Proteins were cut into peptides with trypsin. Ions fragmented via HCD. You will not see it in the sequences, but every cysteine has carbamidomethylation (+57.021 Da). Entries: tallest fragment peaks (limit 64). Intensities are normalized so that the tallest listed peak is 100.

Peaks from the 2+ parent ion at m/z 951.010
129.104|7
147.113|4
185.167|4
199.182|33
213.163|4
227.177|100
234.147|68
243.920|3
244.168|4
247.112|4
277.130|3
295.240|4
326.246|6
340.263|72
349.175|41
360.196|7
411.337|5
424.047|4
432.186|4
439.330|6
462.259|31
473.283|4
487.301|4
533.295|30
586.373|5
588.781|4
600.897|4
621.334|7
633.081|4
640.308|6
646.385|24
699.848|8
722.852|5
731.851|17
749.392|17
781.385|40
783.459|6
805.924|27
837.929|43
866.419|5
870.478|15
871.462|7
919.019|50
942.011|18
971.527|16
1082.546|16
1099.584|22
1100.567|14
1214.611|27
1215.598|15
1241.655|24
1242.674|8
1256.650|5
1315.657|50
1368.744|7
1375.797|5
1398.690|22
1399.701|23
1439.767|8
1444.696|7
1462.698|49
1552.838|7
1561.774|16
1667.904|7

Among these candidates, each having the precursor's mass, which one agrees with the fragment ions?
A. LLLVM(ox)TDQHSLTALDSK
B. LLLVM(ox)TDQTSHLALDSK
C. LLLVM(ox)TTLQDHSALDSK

Which one? B, LLLVM(ox)TDQTSHLALDSK. Matched b and y ions per candidate: 21 for A, 23 for B and 19 for C.

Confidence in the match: 0.99
Annotated peaks: {"227.177": "b2", "340.263": "b3", "234.147": "y2", "919.019": "p-CH4SO++", "1315.657": "y12", "1462.698": "y13", "837.929": "y15++", "349.175": "y3", "781.385": "y14++", "199.182": "a2", "462.259": "y4", "533.295": "y5", "805.924": "y15-CH4SO++", "1214.611": "y11", "646.385": "y6", "1399.701": "y13-CH4SO iso1", "1398.690": "y13-CH4SO", "1099.584": "y10", "942.011": "p-H2O++", "731.851": "y13++", "749.392": "y14-CH4SO++", "971.527": "y9", "1561.774": "y14", "1082.546": "y10-NH3", "870.478": "y8", "1100.567": "b10-H2O", "699.848": "y13-CH4SO++", "1439.767": "b13", "1368.744": "b12", "360.196": "internal LVM(ox)", "1552.838": "b14", "129.104": "y1-H2O", "1444.696": "y13-H2O", "439.330": "b4", "326.246": "internal LLV", "411.337": "a4", "586.373": "b5", "722.852": "y13-H2O++", "247.112": "internal VM(ox)", "473.283": "internal LLVM(ox)", "213.163": "internal LV", "185.167": "internal LV-CO", "147.113": "y1"}